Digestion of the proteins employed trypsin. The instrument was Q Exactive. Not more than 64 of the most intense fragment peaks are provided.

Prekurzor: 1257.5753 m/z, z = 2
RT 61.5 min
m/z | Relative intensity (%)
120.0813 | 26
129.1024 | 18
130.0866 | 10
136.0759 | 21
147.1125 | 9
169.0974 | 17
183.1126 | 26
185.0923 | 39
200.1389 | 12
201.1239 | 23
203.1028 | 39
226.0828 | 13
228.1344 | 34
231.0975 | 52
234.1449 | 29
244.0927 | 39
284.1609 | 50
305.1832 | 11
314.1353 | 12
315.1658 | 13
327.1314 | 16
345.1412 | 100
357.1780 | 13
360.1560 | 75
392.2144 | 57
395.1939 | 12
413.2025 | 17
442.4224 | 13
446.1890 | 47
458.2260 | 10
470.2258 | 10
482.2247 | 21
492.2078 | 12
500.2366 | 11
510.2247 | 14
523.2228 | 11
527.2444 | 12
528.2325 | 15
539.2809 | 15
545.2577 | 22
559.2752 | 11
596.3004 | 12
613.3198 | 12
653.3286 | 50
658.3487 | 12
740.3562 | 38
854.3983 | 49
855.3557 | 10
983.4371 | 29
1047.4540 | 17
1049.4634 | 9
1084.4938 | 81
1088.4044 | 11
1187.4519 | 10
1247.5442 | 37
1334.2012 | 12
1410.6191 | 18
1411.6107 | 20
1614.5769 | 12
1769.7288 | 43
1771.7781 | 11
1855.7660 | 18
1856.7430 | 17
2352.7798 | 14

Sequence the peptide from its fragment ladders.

The neutral mass is 2513.136 Da for the 2+ precursor at m/z 1257.5753.

y ions, from the C-terminus, starting at water plus a proton (19.018):
y1 147.1125: +128.0947 = K
y2 234.1449: +87.0324 = S
y3 305.1832: +71.0383 = A
y4 392.2144: +87.0312 = S
y5 539.2809: +147.0665 = F
y6 596.3004: +57.0195 = G
y7 653.3286: +57.0282 = G
y8 740.3562: +87.0276 = S
y9 854.3983: +114.0421 = N
y10 983.4371: +129.0388 = E
y11 1084.4938: +101.0567 = T
y12 1247.5442: +163.0504 = Y
y13 1410.6191: +163.0749 = Y
From the end of the y ladder to the whole peptide (MH+): 1103.52 = residues not identified by this step

b ladder from the N-terminus, baseline proton = 1.007:
b2 201.1239: +200.1166 = a gap that fits L/I + S, or T + V (order open)
b? 545.2577: +344.1338 = residues not identified by this step
b? 658.3487: +113.0910 = L/I

Across the two ladders, b 658.3487 to the complement of y 1410.6191: 446.18 = residues not identified by this step

Partial sequence: (200.1166 Da)(344.1338 Da)L(446.18 Da)YYTENSGGFSASK. I and L are not distinguished.

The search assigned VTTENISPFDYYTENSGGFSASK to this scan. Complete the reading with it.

200.1166 = VT (calculated 200.116)
344.1338 = TEN (calculated 344.133)
446.18 = SPFD (calculated 446.180)
The whole peptide comes to 2513.123 Da, against 2513.136 measured.

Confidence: 99%
Interpreted peaks:
| m/z | ion |
|---|---|
| 147.1125 | y1 |
| 234.1449 | y2 |
| 305.1832 | y3 |
| 392.2144 | y4 |
| 539.2809 | y5 |
| 596.3004 | y6 |
| 653.3286 | y7 |
| 740.3562 | y8 |
| 854.3983 | y9 |
| 983.4371 | y10 |
| 1084.4938 | y11 |
| 1247.5442 | y12 |
| 1410.6191 | y13 |
| 201.1239 | b2 |
| 545.2577 | b5 |
| 658.3487 | b6 |
| 129.1024 | y1-H2O |
| 130.0866 | y1-NH3 |
| 183.1126 | b2-H2O |
| 284.1609 | b3-H2O |
| 413.2025 | b4-H2O |
| 527.2444 | b5-H2O |
| 528.2325 | b5-NH3 |
| 185.0923 | int(SP) |
| 200.1389 | int(NI-CO) |
| 203.1028 | int(TT) |
| 226.0828 | int(EN-H2O) |
| 228.1344 | int(NI) |
| 231.0975 | int(TE) |
| 244.0927 | int(EN) |
| 315.1658 | int(NIS) |
| 327.1314 | int(YY) |
| 345.1412 | int(TEN) |
| 357.1780 | int(ENI) |
| 360.1560 | int(PFD) |
| 446.1890 | int(TTEN) |
| 458.2260 | int(TENI) |
| 523.2228 | int(PFDY) |
| 120.0813 | Imm-F |
| 136.0759 | Imm-Y |
| 1411.6107 | y13+i |